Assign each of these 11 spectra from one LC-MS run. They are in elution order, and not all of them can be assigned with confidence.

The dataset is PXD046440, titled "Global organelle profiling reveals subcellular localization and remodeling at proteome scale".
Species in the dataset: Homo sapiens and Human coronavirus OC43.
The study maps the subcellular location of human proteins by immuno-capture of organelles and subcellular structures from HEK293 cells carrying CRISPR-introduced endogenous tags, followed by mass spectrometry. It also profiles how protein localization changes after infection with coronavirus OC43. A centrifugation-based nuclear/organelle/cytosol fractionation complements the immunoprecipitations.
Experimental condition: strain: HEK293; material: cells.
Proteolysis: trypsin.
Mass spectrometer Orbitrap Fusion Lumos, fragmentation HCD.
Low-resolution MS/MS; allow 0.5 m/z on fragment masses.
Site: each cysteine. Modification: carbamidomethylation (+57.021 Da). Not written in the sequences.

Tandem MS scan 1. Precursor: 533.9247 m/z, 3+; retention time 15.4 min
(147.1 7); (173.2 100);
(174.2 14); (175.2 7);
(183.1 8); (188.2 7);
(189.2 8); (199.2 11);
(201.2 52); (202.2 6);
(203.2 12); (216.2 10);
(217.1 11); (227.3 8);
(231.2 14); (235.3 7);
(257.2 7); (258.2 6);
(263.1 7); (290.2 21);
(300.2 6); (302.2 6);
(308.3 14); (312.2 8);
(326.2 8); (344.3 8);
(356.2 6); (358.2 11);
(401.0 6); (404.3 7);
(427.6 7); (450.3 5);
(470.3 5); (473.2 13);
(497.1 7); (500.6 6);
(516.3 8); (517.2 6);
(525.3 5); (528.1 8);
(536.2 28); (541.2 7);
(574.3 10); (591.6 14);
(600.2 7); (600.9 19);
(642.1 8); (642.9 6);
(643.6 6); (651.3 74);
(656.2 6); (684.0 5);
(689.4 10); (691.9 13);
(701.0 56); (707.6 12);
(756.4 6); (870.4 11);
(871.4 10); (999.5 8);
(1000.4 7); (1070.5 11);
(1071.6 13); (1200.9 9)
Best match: SLVTEAENSQHQ(deam)QK
Probability: 65%
Alternative assignments: SLVTEAENSQHQQ(deam)K 30%
Source protein: Protein 4.1 (EPB41, P11171); Neutral mass: 1598.752 Da
What each peak is (first sequence):
147.1: y_1
404.3: y_3
541.2: y_4
756.4: y_6
870.4: y_7
999.5: y_8
1070.5: y_9
536.2: y_9^2
600.2: y_10^2
201.2: b_2
300.2: b_3
257.2: y_2-H2O
183.1: b_2-H2O
173.2: a_2
651.3: y_11^2 or y_5-H2O
528.1: precursor-H2O^3

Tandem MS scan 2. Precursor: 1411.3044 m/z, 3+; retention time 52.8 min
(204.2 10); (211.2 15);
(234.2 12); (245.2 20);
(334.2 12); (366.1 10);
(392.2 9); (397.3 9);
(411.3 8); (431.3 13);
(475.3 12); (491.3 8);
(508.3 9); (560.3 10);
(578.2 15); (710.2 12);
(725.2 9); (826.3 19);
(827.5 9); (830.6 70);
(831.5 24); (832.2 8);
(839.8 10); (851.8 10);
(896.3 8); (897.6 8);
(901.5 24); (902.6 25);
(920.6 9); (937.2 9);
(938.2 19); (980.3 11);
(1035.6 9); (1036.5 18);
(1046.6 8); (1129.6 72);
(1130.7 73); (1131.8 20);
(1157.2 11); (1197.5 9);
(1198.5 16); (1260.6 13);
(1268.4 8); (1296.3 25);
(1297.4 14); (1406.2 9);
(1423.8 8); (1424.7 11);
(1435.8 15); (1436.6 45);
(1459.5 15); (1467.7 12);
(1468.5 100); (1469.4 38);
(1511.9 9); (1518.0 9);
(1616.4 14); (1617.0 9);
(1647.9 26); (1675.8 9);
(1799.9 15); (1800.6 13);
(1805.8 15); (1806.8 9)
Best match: AFDEDEDDPYVPM(ox)RPGVATPLVSSSDYMPMAPQNVSASK as its M+2 isotope
Probability: 80%
Alternative assignments: AFDEDEDDPYVPM(ox)RPGVATPLVSSSDYMPMAPQN(deam)VSASK as its M+1 isotope 5%; another sequence or form 15%
Source protein: Insulin receptor substrate 4 (IRS4, O14654); Neutral mass: 4230.891 Da (M+2 peak)
What each peak is (first sequence):
234.2: y_2
392.2: y_4
491.3: y_5
830.6: y_8
901.5: y_9
1129.6: y_11
1260.6: y_12
1423.8: y_13
1799.9: y_17
1467.7: y_28^2
334.2: b_3
578.2: b_5
937.2: b_8
1197.5: b_10
560.3: b_5-H2O
1268.4: a_11
897.6: b_15^2 or y_26^3
831.5: y_8 13C

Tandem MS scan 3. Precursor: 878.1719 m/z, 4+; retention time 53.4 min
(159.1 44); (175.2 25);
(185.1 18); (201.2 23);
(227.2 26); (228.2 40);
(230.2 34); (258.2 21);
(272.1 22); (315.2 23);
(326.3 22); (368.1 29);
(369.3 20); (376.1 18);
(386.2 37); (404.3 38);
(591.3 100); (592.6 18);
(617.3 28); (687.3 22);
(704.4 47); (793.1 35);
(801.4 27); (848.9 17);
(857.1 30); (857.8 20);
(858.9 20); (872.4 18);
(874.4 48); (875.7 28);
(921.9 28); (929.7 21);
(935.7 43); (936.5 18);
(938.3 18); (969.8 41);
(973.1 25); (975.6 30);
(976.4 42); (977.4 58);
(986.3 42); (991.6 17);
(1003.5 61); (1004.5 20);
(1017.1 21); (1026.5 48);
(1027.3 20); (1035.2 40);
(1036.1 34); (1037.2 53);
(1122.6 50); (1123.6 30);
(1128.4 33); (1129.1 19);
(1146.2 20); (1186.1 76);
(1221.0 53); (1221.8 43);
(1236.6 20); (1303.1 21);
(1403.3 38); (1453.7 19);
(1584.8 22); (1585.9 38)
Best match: SSTGAVTTSNYANWVQ(deam)EKPDHLFTGLIGGTSNR
Probability: 50%
Alternative assignments: SSTGAVTTSNYAN(deam)WVQEKPDHLFTGLIGGTSNR 5%; another sequence or form 45%
Neutral mass: 3508.658 Da
What each peak is (first sequence):
175.2: y_1
376.1: y_3
591.3: y_6
704.4: y_7
975.6: y_10
1122.6: y_11
1584.8: y_15
793.1: y_15^2
857.1: y_16^2
921.9: y_17^2
986.3: y_18^2
1128.4: y_20^2
1221.0: y_22^2
1303.1: y_23^2
1403.3: y_25^2
1453.7: y_26^2
969.8: y_26^3
404.3: b_5
272.1: y_2-NH3
258.2: b_3-H2O
315.2: b_4-H2O
1236.6: b_13-H2O
159.1: Imm-W
1123.6: y_11 13C

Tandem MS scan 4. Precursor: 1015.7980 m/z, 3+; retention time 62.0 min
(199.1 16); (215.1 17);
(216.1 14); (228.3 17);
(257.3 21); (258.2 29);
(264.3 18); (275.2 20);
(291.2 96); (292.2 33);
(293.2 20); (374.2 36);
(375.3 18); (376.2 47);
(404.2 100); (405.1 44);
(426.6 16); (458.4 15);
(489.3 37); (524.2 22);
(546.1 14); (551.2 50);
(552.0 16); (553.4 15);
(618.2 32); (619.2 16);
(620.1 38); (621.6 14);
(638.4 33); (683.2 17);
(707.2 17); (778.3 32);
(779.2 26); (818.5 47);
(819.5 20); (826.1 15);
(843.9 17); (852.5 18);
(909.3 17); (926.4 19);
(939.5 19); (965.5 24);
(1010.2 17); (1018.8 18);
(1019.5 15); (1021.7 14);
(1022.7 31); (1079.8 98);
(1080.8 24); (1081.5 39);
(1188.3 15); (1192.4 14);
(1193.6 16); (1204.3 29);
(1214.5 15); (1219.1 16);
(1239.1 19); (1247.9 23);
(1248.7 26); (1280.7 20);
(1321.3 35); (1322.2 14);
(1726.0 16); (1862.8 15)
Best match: CMLFSSALVSSHSDN(deam)ESLGGFSIEDVQK
Probability: 60%
Alternative assignments: another sequence or form 40%
Neutral mass: 3044.372 Da
What each peak is:
275.2: y_2
374.2: y_3
489.3: y_4
618.2: y_5
818.5: y_7
965.5: y_8
1022.7: y_9
1079.8: y_10
1726.0: y_16
1862.8: y_17
1018.8: y_19^2
1204.3: y_23^2
1247.9: y_24^2
1321.3: y_25^2
1214.5: b_23^2
257.3: y_2-H2O
258.2: y_2-NH3
619.2: y_5 13C
1080.8: y_10 13C

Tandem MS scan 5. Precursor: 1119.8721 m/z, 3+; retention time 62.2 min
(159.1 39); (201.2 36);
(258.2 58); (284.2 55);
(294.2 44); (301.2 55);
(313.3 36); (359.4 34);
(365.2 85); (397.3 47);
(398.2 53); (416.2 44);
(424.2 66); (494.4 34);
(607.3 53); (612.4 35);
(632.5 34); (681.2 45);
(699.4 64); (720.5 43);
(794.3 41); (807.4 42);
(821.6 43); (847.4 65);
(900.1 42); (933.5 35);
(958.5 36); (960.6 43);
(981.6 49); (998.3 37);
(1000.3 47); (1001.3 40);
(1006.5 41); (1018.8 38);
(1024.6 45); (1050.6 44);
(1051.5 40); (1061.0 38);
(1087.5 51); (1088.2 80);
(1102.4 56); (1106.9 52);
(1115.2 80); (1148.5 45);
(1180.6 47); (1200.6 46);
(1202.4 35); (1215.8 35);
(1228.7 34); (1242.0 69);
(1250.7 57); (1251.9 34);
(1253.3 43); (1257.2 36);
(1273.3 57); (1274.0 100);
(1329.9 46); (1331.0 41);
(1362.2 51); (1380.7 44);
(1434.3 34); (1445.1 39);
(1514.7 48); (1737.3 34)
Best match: SAVTGPGELWMQADDSVVAQN(deam)IHETILEAM(ox)K
Probability: 50%
Alternative assignments: SAVTGPGELWMQADDSVVAQ(deam)NIHETILEAM(ox)K 40%
Source protein: Insulin receptor substrate 2 (IRS2, Q9Y4H2); Neutral mass: 3356.594 Da
What each peak is (first sequence):
294.2: y_2
365.2: y_3
494.4: y_4
607.3: y_5
720.5: y_6
821.6: y_7
1087.5: y_9
1200.6: y_10
1514.7: y_13
1115.2: y_20^2
1180.6: y_21^2
1274.0: y_22^2
981.6: y_26^3
258.2: b_3
359.4: b_4
416.2: b_5
699.4: b_8
998.3: b_10

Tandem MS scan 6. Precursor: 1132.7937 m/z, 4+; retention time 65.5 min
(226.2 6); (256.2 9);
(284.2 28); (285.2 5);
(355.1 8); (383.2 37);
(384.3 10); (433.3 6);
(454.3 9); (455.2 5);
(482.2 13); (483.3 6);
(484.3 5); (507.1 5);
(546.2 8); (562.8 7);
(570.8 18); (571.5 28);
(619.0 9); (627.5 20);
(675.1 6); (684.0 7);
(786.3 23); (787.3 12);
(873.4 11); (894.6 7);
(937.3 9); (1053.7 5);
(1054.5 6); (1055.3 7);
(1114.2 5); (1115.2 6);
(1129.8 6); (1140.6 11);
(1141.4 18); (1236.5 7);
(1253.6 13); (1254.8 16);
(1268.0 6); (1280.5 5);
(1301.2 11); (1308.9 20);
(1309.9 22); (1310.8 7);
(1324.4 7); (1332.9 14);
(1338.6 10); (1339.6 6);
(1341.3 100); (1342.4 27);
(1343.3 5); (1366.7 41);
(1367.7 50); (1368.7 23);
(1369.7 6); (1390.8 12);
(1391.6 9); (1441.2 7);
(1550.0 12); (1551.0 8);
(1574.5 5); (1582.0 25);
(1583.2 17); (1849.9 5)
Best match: DNDGRLDPQELLPWVVPN(deam)NQGIAQEEALHLIDEM(ox)DLNGDK
Probability: 25%
Alternative assignments: DNDGRLDPQELLPWVVPNN(deam)QGIAQEEALHLIDEM(ox)DLNGDK 20%; DNDGRLDPQELLPWVVPNNQ(deam)GIAQEEALHLIDEM(ox)DLNGDK 20%; DNDGRLDPQELLPWVVPNNQGIAQ(deam)EEALHLIDEM(ox)DLNGDK 10%; another sequence or form 25%
Neutral mass: 4527.146 Da
What each peak is (first sequence):
433.3: y_4
546.2: y_5
937.3: y_8
1114.2: y_20^2
1341.3: y_24^2
894.6: y_24^3
1390.8: y_25^2
1582.0: y_28^2
1324.4: y_35^3
786.3: b_7
1140.6: b_10
570.8: b_10^2
1253.6: b_11
627.5: b_11^2
1366.7: b_12
684.0: b_12^2
1338.6: a_12
787.3: b_7 13C

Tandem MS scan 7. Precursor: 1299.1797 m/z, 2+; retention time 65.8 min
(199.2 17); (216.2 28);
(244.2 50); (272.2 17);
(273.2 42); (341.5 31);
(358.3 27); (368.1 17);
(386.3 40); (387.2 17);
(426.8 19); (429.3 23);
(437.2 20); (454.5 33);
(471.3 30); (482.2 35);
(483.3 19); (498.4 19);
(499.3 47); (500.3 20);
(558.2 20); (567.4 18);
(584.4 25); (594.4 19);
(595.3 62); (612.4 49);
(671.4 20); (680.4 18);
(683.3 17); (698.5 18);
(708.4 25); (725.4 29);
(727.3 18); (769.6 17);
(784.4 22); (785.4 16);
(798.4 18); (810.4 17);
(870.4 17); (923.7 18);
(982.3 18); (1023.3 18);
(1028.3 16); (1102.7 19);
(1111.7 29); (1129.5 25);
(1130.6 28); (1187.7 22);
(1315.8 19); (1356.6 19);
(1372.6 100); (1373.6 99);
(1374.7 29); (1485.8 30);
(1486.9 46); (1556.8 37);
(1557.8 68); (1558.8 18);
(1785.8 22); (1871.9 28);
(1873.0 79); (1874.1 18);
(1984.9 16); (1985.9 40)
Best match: NTGLLLLSEVALGQ(deam)CNELLEANPK
Probability: 60%
Alternative assignments: NTGLLLLSEVALGQCN(deam)ELLEANPK 25%; NTGLLLLSEVALGQCNELLEANPK as its M+1 isotope 5%
Source protein: Poly [ADP-ribose] polymerase 2 (PARP2, Q9UGN5); Neutral mass: 2596.345 Da
What each peak is (first sequence):
244.2: y_2
358.3: y_3
429.3: y_4
558.2: y_5
671.4: y_6
784.4: y_7
1187.7: y_10
1373.6: y_12
1486.9: y_13
1557.8: y_14
1785.8: y_16
1873.0: y_17
1985.9: y_18
216.2: b_2
273.2: b_3
386.3: b_4
499.3: b_5
612.4: b_6
725.4: b_7
1111.7: b_11
1356.6: y_12-NH3
199.2: b_2-NH3
368.1: b_4-H2O
482.2: b_5-NH3
594.4: b_6-H2O
708.4: b_7-NH3
923.7: b_9-H2O
471.3: a_5
584.4: a_6
500.3: b_5 13C
1374.7: y_12 13C
1558.8: y_14 13C
1874.1: y_17 13C

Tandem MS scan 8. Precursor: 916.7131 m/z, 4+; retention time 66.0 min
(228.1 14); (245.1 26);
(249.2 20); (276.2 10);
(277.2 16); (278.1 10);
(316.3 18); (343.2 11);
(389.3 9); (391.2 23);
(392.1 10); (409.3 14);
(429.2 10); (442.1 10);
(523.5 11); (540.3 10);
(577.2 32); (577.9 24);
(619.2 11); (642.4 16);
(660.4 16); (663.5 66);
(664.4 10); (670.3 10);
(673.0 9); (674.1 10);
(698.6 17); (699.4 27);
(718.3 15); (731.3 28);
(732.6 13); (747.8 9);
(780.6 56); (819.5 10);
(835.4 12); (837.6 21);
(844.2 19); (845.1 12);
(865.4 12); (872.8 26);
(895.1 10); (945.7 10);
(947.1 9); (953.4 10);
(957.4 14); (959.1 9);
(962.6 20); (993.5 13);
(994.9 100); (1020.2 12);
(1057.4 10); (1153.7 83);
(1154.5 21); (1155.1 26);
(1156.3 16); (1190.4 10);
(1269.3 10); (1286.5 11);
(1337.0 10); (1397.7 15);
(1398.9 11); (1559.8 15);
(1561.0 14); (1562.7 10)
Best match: LYNLDVFQYELYNPM(ox)ALYGSVPVLLAHNPHR as its M+1 isotope
Probability: 15%
Alternative assignments: LYNLDVFQYELYN(deam)PM(ox)ALYGSVPVLLAHNPHR 15%; another sequence or form 70%
Neutral mass: 3662.823 Da (M+1 peak)
What each peak is (first sequence):
409.3: y_3
660.4: y_5
731.3: y_6
957.4: y_8
1153.7: y_10
577.2: y_10^2
1559.8: y_14
780.6: y_14^2
872.8: y_16^2
994.9: y_18^2
663.5: y_18^3
277.2: b_2
391.2: b_3
619.2: b_5
718.3: b_6
865.4: b_7
993.5: b_8
642.4: y_5-H2O
249.2: a_2
1154.5: y_10 13C
1561.0: y_14 13C

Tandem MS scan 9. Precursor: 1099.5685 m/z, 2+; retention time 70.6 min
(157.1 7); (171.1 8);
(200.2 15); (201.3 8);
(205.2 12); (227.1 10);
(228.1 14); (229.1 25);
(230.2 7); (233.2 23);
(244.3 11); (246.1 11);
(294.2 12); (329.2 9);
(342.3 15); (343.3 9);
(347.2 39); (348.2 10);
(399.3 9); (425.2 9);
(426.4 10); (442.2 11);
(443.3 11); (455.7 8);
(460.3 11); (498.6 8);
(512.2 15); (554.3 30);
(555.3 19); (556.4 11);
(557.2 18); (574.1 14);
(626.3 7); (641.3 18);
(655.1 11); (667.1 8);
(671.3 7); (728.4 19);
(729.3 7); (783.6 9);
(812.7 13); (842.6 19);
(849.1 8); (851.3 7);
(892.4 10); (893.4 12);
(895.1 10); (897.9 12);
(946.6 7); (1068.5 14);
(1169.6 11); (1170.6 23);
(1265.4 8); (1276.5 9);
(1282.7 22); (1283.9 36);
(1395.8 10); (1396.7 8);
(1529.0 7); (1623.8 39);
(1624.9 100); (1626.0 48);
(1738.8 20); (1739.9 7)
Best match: TMNLNPMILTNILSSPYFK as its M+1 isotope
Probability: 65%
Alternative assignments: TMNLNPMILTN(deam)ILSSPYFK 15%; another sequence or form 20%
Neutral mass: 2197.122 Da (M+1 peak)
What each peak is (first sequence):
294.2: y_2
554.3: y_4
641.3: y_5
728.4: y_6
1068.5: y_9
1169.6: y_10
1282.7: y_11
1395.8: y_12
1623.8: y_14
812.7: y_14^2
233.2: b_2
347.2: b_3
460.3: b_4
671.3: b_6
329.2: b_3-H2O
442.2: b_4-H2O
557.2: b_5-NH3
205.2: a_2
729.3: y_6 13C
1396.7: y_12 13C

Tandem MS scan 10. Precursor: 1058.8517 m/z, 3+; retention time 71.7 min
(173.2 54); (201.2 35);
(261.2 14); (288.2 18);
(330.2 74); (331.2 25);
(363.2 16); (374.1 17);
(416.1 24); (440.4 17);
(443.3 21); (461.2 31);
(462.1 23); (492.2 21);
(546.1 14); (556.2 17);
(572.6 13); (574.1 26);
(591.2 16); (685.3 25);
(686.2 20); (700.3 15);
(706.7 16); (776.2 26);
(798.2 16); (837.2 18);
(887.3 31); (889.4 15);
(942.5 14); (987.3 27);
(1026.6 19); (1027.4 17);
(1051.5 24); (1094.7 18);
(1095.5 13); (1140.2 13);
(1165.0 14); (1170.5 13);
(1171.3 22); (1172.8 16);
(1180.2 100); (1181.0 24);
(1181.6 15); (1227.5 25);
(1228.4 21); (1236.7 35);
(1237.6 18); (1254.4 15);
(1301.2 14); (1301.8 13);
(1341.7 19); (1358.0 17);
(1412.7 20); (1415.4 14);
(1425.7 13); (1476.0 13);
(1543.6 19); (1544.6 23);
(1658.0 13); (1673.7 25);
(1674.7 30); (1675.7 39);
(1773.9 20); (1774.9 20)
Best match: SLEMLELGLSEAQVMMALSN(deam)HLNAVESEK
Probability: 85%
Alternative assignments: another sequence or form 15%
Calculated monoisotopic mass: 3173.5294 Da; Precursor mass error: +1.2 ppm; Source protein: Kinesin light chain 1 (KLC1, Q07866); Neutral mass: 3173.533 Da
What each peak is:
363.2: y_3
492.2: y_4
591.2: y_5
776.2: y_7
889.4: y_8
1026.6: y_9
1341.7: y_12
1412.7: y_13
1543.6: y_14
1674.7: y_15
1773.9: y_16
887.3: y_16^2
987.3: y_18^2
1051.5: y_19^2
1180.2: y_22^2
1236.7: y_23^2
1301.2: y_24^2
1358.0: y_25^2
1544.6: y_28^2
201.2: b_2
330.2: b_3
461.2: b_4
574.1: b_5
942.5: y_17-H2O^2
1171.3: y_22-H2O^2
556.2: b_5-H2O
685.3: b_6-H2O
173.2: a_2
1675.7: y_15 13C
1774.9: y_16 13C

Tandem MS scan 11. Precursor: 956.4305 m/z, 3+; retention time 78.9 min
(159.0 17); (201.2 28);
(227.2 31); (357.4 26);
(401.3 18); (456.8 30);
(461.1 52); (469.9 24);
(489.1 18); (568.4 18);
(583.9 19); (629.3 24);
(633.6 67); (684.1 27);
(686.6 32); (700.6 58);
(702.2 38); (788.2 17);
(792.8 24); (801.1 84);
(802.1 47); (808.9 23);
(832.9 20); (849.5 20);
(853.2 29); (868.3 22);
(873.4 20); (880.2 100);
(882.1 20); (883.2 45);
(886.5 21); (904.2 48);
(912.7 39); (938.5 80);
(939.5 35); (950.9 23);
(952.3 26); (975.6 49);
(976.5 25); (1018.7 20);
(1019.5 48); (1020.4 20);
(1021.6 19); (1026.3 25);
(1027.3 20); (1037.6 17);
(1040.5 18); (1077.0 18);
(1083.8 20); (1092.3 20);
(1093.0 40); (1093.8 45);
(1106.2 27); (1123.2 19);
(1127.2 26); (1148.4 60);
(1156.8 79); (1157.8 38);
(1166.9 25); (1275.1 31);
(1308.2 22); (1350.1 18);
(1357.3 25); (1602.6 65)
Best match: DDPEVQFSWFVDDVEVHTAQTQPR with a sodium ion in place of a proton (+21.982 Da) (unlocalised)
Probability: 90%
Neutral mass: 2866.270 Da
What each peak is:
629.3: y_5
700.6: y_6
401.3: y_7^2
938.5: y_8
469.9: y_8^2
1037.6: y_9
583.9: y_10^2
633.6: y_11^2
702.2: y_12^2
808.9: y_14^2
975.6: y_16^2
1019.5: y_17^2
1093.0: y_18^2
1156.8: y_19^2
684.1: b_6
1602.6: b_13
873.4: y_15-H2O^2
792.8: b_13-H2O^2
159.0: Imm-W
939.5: y_8 13C